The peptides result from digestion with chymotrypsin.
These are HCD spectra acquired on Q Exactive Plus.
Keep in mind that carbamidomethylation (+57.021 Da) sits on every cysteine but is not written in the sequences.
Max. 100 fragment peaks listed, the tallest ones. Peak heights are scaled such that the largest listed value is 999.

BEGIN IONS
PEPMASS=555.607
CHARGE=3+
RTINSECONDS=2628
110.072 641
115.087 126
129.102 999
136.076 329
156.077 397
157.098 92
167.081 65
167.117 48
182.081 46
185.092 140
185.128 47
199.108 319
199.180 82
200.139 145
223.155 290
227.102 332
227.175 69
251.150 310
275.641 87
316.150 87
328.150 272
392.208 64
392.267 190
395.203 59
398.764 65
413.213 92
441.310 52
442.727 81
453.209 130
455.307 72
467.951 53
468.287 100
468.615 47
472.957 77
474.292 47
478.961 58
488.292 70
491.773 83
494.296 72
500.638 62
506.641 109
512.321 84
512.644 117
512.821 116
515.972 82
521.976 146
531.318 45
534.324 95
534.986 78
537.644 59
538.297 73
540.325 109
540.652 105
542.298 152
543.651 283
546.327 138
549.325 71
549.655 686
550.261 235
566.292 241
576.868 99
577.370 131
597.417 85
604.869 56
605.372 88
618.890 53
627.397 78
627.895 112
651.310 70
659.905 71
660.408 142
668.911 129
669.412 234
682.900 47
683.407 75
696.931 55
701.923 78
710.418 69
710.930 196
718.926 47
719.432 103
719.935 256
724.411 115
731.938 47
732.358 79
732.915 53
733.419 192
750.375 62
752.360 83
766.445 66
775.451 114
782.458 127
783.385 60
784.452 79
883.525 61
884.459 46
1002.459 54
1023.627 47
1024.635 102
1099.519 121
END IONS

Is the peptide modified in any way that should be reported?
No, none to report.

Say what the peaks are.
156.077: y1
413.213: y4
275.641: y5^2
752.360: y7
1002.459: y9
1099.519: y10
550.261: y10^2
251.150: b2
453.209: b4
566.292: b5
750.375: b7
395.203: y4-H2O
732.358: b7-H2O
223.155: a2
538.297: a5
316.150: int(LSD)
110.072: immonium H
136.076: immonium Y

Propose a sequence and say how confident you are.
1. HLSDLPSYTTHGTVH [99%]